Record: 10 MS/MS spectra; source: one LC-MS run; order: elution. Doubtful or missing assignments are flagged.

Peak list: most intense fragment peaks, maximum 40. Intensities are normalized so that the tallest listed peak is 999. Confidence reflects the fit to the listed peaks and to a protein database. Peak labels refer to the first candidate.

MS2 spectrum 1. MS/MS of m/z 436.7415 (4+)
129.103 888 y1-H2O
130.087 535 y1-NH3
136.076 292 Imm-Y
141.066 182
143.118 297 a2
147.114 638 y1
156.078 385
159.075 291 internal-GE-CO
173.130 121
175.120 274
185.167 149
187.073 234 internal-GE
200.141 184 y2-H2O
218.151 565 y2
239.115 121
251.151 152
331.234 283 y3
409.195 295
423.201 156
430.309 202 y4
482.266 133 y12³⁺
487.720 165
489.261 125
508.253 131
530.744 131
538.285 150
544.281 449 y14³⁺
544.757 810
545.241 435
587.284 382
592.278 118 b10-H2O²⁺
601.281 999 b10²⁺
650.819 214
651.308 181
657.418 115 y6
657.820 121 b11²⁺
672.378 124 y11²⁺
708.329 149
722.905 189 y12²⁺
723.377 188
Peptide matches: {"LGETYK(+14.02)DHENIVIAK": "possible", "LGETYKDHE(+14.02)NIVIAK": "unlikely", "LGETYKD(+14.02)HENIVIAK": "unlikely", "LGE(+14.02)TYKDHENIVIAK": "unlikely"}
Same sequence; the site is what is uncertain.

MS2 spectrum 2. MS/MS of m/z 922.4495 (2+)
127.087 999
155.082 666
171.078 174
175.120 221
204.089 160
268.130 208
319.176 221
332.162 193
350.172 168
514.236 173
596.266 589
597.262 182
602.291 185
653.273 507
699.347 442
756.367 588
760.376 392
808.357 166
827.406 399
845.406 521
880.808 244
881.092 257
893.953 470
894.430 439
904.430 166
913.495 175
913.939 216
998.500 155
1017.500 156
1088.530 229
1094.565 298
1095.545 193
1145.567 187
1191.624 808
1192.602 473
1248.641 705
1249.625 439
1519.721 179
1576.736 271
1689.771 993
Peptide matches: none found

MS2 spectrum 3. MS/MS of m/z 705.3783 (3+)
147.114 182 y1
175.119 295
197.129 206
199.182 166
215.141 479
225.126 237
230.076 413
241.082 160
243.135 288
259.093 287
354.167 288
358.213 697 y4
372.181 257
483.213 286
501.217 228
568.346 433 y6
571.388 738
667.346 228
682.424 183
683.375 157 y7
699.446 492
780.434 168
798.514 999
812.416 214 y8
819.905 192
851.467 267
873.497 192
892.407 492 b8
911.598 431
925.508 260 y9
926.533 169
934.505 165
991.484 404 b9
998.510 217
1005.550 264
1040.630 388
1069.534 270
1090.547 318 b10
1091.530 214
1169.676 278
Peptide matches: {"K(+14.02)YADGEVDVVVLEDPLPGGK": "unlikely", "KYADGE(+14.02)VDVVVLEDPLPGGK": "unlikely", "KYADGEVD(+14.02)VVVLEDPLPGGK": "unlikely", "KYAD(+14.02)GEVDVVVLEDPLPGGK": "unlikely"}
Same sequence; the site is what is uncertain.

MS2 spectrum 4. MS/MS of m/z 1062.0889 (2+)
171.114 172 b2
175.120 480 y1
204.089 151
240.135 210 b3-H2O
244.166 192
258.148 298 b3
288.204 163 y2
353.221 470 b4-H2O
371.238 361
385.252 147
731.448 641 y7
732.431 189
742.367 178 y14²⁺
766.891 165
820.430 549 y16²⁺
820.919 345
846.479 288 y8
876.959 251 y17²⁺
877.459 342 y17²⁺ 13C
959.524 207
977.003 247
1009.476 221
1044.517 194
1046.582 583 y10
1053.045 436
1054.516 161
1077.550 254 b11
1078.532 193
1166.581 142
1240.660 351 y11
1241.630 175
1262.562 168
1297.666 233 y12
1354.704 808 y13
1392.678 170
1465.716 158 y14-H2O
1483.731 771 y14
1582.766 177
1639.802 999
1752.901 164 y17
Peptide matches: {"VASLIGVEGGH(+57.02)SIDSSLGVLR": "probable"}
Mass error: +11.8 ppm
Stretches of unproven order: V1-A2, G6-V7, S12-I13, S15-V19

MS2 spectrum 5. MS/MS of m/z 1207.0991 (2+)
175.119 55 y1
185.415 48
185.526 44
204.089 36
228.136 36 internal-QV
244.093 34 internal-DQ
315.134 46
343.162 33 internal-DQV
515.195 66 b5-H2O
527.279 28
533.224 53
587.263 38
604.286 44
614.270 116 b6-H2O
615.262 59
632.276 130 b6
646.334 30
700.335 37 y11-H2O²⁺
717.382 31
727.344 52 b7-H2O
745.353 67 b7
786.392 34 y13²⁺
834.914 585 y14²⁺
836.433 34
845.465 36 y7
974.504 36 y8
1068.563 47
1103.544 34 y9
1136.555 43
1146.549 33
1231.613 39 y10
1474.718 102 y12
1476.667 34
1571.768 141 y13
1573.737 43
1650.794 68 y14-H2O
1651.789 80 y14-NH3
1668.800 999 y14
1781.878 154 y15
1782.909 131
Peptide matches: {"SMADQVLPPGWQEEQAITWAR": "probable"}
Mass error: +12.6 ppm
Stretches of unproven order: S1-V6, G10-W11, Q15-A20

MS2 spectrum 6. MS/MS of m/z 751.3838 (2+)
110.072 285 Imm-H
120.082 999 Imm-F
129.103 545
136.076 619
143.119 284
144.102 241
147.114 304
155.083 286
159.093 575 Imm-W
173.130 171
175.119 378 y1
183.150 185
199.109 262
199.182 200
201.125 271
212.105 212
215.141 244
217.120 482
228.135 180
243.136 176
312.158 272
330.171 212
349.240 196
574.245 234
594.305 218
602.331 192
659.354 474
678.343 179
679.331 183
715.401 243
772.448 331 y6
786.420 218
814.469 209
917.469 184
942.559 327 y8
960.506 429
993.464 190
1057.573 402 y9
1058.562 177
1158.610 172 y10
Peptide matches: {"(+27.99)-EWTDGLFTHVLR": "unlikely"}

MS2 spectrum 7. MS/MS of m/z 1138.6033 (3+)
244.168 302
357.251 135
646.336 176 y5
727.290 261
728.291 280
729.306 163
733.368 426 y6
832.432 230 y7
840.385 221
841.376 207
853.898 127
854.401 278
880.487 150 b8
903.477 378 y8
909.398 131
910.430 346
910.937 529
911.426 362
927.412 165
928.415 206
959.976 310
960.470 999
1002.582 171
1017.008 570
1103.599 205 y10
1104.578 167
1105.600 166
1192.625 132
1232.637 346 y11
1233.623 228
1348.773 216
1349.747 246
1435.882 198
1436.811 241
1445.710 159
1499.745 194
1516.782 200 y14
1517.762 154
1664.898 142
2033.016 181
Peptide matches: {"LK(+14.02)PPFPADVGVFGC(+57.02)PTTVANVETVAVSPTIC(+57.02)R": "unlikely", "LKPPFPAD(+14.02)VGVFGC(+57.02)PTTVANVETVAVSPTIC(+57.02)R": "unlikely"}
Same sequence; the site is what is uncertain.

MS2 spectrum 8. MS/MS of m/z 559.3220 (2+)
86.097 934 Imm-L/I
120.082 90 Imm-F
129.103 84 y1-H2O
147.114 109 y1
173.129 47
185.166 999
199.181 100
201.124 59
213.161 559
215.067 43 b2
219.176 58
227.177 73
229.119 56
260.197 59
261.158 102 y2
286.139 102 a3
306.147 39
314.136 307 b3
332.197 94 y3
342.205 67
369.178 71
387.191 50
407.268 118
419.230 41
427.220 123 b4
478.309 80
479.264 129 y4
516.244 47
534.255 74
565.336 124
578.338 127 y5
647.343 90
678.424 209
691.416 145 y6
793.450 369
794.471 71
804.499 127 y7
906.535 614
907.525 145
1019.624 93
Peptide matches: {"(+27.99)-DAVLLVFANK": "probable"}
Mass error: +10.3 ppm
Stretches of unproven order: D1-A2

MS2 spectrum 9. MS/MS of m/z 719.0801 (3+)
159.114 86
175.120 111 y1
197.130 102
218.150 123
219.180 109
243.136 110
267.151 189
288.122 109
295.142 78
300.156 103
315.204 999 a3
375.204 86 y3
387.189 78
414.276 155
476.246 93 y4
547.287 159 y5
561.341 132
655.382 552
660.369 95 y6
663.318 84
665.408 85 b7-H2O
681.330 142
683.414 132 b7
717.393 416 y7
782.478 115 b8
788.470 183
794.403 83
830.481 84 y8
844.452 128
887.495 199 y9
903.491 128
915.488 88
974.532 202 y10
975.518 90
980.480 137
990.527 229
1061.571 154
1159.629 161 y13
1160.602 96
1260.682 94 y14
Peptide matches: {"(+27.99)-SVKGLVAVITGGASGLGLATAER": "possible", "SVK(+27.99)GLVAVITGGASGLGLATAER": "possible"}
Same sequence; the site is what is uncertain.

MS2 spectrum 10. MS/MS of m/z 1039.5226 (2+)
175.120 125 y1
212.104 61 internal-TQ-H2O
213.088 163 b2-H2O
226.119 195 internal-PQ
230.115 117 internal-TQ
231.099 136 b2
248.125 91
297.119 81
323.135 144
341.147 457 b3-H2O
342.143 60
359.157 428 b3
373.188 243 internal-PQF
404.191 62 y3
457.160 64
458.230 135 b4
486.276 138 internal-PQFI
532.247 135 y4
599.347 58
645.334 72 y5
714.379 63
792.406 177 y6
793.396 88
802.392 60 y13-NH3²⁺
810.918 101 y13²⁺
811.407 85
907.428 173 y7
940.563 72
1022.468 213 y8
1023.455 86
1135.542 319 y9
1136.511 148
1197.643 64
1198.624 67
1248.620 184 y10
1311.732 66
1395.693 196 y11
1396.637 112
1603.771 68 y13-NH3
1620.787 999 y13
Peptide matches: {"(+27.99)-TTQVPQFILDDFIQNDR": "probable"}
Mass error: +9.1 ppm
Stretches of unproven order: T1-T2, P5-Q6, N15-D16

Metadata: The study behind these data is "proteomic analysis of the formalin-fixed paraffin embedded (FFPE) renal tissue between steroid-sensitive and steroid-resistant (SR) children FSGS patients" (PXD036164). Organism: Homo sapiens. Recorded for this sample: material: kidney biopsy, formalin-fixed paraffin-embedded; clinical group: focal segmental glomerulosclerosis (children). The peptides result from digestion with trypsin. Setup: Q Exactive HF, HCD.